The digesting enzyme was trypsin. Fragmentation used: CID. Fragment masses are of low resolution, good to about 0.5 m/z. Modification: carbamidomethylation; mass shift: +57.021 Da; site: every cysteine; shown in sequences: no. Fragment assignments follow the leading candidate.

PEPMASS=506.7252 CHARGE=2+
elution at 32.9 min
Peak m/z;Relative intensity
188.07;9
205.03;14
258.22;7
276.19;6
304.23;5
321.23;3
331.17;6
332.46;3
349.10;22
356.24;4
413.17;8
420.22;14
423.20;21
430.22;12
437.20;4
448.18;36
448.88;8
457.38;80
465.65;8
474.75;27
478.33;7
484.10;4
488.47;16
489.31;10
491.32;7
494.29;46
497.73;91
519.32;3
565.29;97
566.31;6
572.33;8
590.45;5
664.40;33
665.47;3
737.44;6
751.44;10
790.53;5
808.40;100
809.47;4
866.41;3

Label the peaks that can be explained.
| m/z | ion |
|---|---|
| 276.19 | y2+ |
| 423.20 | y3+ |
| 494.29 | y4+ |
| 565.29 | y5+ |
| 664.40 | y6+ |
| 751.44 | y7+ |
| 808.40 | y8+ |
| 478.33 | y9++ |
| 205.03 | b2+ |
| 349.10 | b4+ |
| 448.18 | b5+ |
| 519.32 | b6+ |
| 737.44 | b8+ |
| 866.41 | b9+ |
| 258.22 | y2-H2O+ |
| 790.53 | y8-H2O+ |
| 188.07 | b2-NH3+ |
| 331.17 | b4-H2O+ |
| 430.22 | b5-H2O+ |
| 572.33 | b7-H2O+ |
| 321.23 | a4+ |
| 420.22 | a5+ |
| 491.32 | a6+ |
| 497.73 | precursor-H2O++ |
| 566.31 | y5+ iso1 |
| 665.47 | y6+ iso1 |
| 809.47 | y8+ iso1 |

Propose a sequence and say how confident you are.
GM[+15.9949]GSVAAM[+15.9949]EK - 0.99

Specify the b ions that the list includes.
b2, b4, b5, b6, b8 and b9.

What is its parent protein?
Inosine-5'-monophosphate dehydrogenase (guaB, P21879), residues 390 to 399.